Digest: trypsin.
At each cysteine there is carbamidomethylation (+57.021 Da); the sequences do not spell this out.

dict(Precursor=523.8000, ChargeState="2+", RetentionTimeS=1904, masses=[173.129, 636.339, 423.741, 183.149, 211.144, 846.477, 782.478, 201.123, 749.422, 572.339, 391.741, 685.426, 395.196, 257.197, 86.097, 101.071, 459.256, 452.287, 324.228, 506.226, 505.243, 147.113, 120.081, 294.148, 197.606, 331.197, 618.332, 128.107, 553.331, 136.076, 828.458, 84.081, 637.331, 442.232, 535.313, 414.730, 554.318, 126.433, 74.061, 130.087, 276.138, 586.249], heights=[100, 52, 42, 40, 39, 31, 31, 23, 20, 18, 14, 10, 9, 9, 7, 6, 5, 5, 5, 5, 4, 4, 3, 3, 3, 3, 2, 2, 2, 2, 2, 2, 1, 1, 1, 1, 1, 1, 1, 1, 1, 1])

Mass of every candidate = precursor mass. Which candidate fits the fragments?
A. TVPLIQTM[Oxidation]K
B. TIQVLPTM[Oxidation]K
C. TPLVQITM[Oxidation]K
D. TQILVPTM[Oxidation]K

A

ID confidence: secure
Ions assigned:
m/z 147.113: y1 +K
m/z 294.148: y2 +M[Oxidation]
m/z 395.196: y3 +T
m/z 636.339: y5 +IQ
m/z 749.422: y6 +L
m/z 846.477: y7 +P
m/z 423.741: y7^2
m/z 201.123: b2 +TV
m/z 130.087: y1-NH3
m/z 276.138: y2-H2O
m/z 331.197: y3-CH4SO
m/z 459.256: y4-CH4SO
m/z 505.243: y4-H2O
m/z 506.226: y4-NH3
m/z 572.339: y5-CH4SO
m/z 618.332: y5-H2O
m/z 685.426: y6-CH4SO
m/z 782.478: y7-CH4SO
m/z 828.458: y7-H2O
m/z 391.741: y7-CH4SO^2
m/z 74.061: a1
m/z 173.129: a2
m/z 183.149: int PL-CO
m/z 211.144: int PL
m/z 324.228: int PLI
m/z 452.287: int PLIQ
m/z 553.331: int PLIQT
m/z 84.081: imm K-NH3
m/z 86.097: imm L/I
m/z 101.071: imm Q